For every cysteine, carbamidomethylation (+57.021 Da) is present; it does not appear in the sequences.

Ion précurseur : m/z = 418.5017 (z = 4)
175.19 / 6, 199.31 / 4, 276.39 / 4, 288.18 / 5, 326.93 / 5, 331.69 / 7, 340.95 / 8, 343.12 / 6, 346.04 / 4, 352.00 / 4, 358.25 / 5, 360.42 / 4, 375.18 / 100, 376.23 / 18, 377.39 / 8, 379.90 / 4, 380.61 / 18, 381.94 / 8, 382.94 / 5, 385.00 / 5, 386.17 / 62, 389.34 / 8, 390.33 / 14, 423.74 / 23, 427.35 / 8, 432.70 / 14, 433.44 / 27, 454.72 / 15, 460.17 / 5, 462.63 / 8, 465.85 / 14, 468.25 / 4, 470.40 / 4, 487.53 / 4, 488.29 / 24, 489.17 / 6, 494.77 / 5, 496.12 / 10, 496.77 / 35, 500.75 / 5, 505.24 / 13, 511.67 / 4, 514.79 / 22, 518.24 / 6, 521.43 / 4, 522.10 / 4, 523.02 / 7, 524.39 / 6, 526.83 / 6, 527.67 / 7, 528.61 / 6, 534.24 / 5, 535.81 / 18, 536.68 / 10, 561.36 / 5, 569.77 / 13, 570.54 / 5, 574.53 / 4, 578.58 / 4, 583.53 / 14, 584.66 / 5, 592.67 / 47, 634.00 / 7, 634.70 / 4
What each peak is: 375.18 = y3; 592.67 = b9(2+); 496.77 = y8(2+); 488.29 = y4; 514.79 = y12(3+); 535.81 = b8(2+); 376.23 = y3 iso1; 465.85 = y11(3+); 583.53 = b9-H2O(2+) or y5-H2O; 569.77 = y9(2+); 389.34 = b6(2+); 175.19 = y1; 489.17 = y4 iso1; 288.18 = y2
First choice: [Acetyl]-SFKKFPRHLLSIR
Confidence in the match: 99%
Modified residues: acetylation on the N-terminus; Precursor mass error: -0.2 ppm; Share of listed intensity explained: 44%; Backbone bonds with an ion: 10 of 12; Protein: Ornithine carbamoyltransferase, mitochondrial (arg3, P31317); Residues: 2-14; Taxon: Schizosaccharomyces pombe; Precursor neutral mass: 1669.978 Da

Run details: Sample organism: Schizosaccharomyces pombe OY26. Sample details: strain: oy26; material: whole cell lysate; extract: in-gel digest with AspN. Proteins were cut into peptides with Asp-N. Instrument: LTQ Orbitrap Elite, CID. The fragment scans are low resolution (about ±0.5 m/z).